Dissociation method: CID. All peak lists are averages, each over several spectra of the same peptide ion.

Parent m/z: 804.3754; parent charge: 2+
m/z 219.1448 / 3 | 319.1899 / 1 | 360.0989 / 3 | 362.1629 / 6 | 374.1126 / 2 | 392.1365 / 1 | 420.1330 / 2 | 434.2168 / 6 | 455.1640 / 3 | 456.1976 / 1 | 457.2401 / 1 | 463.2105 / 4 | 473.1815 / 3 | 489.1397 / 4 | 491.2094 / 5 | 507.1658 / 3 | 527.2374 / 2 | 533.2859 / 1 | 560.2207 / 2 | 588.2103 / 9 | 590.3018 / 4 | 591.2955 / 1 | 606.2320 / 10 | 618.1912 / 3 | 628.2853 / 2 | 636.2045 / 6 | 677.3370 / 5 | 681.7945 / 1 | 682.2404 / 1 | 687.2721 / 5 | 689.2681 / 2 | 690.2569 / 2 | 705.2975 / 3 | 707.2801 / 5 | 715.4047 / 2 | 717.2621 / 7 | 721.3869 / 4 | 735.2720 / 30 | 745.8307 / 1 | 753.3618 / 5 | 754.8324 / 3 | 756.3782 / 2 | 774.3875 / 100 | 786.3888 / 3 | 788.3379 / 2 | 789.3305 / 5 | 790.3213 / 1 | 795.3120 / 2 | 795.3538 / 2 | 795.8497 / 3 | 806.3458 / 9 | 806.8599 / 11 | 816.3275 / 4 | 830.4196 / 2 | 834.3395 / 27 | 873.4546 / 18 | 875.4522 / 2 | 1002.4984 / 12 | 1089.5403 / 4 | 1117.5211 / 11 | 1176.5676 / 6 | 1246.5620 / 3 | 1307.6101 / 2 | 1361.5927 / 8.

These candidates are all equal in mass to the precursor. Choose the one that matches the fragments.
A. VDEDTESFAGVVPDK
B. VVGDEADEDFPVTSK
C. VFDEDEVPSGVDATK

The answer is VFDEDEVPSGVDATK, option C.

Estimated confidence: 99%
Annotated peaks:
m/z 219.1448: a2
m/z 319.1899: y3
m/z 360.0989: DED internal
m/z 362.1629: b3
m/z 374.1126: EDE internal
m/z 392.1365: FDE internal
m/z 434.2168: y4
m/z 456.1976: PSGVD internal
m/z 463.2105: a4
m/z 473.1815: EDEV internal
m/z 489.1397: DEDE internal
m/z 491.2094: b4
m/z 507.1658: FDED internal
m/z 527.2374: PSGVDA internal
m/z 533.2859: y5
m/z 590.3018: y6
m/z 591.2955: y6 isotope
m/z 606.2320: b5
m/z 677.3370: y7
m/z 707.2801: a6
m/z 717.2621: b6-H2O
m/z 735.2720: b6
m/z 745.8307: y14-H2O 2+
m/z 754.8324: y14 2+
m/z 756.3782: y8-H2O
m/z 774.3875: y8
m/z 795.3538: p-H2O 2+
m/z 795.8497: p-NH3 2+
m/z 806.3458: a7
m/z 816.3275: b7-H2O
m/z 834.3395: b7
m/z 873.4546: y9
m/z 1002.4984: y10
m/z 1117.5211: y11
m/z 1246.5620: y12
m/z 1361.5927: y13